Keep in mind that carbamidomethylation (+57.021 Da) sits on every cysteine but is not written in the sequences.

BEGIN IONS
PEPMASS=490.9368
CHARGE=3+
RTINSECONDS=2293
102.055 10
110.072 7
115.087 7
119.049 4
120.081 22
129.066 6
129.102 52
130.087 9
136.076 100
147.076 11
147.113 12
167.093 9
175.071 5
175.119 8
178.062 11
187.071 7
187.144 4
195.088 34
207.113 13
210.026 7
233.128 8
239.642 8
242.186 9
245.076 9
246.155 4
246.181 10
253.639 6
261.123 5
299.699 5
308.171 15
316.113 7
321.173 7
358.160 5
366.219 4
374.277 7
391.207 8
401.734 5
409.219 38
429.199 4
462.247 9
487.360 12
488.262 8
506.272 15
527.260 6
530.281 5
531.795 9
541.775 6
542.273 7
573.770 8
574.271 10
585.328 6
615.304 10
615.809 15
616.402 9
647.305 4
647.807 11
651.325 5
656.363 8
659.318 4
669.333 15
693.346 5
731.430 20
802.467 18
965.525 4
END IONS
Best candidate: GHLTPYADELKVK, high, 99%
Modified residues: none
Calculated monoisotopic mass: 1469.7878 Da
Precursor mass error: +0.5 ppm
Share of listed intensity explained: 69%
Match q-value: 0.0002
Source protein: Apolipoprotein A-IV (APOA4, M3W955)
Organism: Felis catus
Stretches of unproven order: G1-H2
Fragment annotation: [(102.055, "Imm-E"), (110.072, "Imm-H"), (129.102, "y(1)-H2O"), (130.087, "y(1)-NH3"), (136.076, "Imm-Y"), (147.113, "y(1)"), (167.093, "a(2)"), (187.071, "int AD"), (195.088, "b(2)"), (233.128, "int PY-CO"), (242.186, "int LK"), (245.076, "int DE"), (246.181, "y(2)"), (253.639, "b(5)^2"), (261.123, "int PY"), (299.699, "y(5)-H2O^2"), (308.171, "b(3)"), (316.113, "int ADE"), (358.160, "int DEL"), (366.219, "y(6)^2"), (374.277, "y(3)"), (391.207, "b(4)-H2O"), (401.734, "y(7)^2"), (409.219, "b(4)"), (429.199, "int ADEL"), (487.360, "y(4)"), (488.262, "b(5)-H2O"), (506.272, "b(5)"), (531.795, "y(9)^2"), (616.402, "y(5)"), (651.325, "b(6)-H2O"), (669.333, "b(6)"), (731.430, "y(6)"), (802.467, "y(7)"), (965.525, "y(8)")]

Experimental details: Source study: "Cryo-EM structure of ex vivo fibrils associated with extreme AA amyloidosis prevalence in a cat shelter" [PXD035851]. The material is from Felis catus. Recorded for this sample: strain: domestic short hair; material: kidney; health: AA amyloidosis with renal failure; setting: animal shelter. The proteins underwent trypsin digestion. The peptide ions were fragmented by HCD; the mass spectrometer was Q Exactive.